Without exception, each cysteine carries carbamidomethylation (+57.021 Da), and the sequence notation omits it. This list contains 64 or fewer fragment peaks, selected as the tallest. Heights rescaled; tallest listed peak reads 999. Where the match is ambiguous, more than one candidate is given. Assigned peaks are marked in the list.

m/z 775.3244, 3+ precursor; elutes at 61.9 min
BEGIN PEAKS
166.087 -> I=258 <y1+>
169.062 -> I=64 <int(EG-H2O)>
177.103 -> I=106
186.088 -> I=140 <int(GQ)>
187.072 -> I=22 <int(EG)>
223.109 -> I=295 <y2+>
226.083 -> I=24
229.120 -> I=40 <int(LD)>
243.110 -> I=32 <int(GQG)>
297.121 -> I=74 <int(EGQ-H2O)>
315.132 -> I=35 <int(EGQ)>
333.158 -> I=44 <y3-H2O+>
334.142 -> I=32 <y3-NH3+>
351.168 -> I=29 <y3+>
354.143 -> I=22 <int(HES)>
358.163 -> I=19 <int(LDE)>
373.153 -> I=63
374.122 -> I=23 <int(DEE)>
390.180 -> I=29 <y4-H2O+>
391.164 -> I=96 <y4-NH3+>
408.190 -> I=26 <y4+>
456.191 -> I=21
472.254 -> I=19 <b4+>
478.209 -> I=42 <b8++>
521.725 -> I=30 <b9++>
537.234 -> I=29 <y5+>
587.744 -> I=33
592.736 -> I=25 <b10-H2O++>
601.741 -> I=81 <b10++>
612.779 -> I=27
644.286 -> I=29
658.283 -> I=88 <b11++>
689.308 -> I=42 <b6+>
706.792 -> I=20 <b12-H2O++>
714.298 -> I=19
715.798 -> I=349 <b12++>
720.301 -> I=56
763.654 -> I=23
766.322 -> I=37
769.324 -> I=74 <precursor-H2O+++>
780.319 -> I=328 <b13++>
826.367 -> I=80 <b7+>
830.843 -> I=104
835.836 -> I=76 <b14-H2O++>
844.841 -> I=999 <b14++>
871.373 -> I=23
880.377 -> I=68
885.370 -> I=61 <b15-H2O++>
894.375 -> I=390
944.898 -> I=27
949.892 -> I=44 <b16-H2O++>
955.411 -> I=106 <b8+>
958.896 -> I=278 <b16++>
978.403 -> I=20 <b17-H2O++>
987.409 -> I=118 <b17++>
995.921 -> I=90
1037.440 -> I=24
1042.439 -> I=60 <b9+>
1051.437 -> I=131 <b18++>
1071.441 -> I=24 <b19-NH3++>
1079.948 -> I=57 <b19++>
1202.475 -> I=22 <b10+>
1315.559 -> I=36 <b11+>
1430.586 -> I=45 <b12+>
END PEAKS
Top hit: DVTRGCHESCLDEEVEGQGF
Reliability: secure
Chemical formula: C93H142N28O38S2
Monoisotopic mass: 2322.9481 Da
Share of listed intensity explained: 80%
Protein's organism: Homo sapiens
Stretches of unproven order: D1-R4, G5-C6

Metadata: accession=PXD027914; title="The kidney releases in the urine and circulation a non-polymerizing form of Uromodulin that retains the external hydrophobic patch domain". The sample was sourced from Homo sapiens. Conditions of this sample: method: Orbitrap Fusion Lumos, chymotrypsin digest, EThcD. Digestion of the proteins employed chymotrypsin. The fragmentation method was HCD.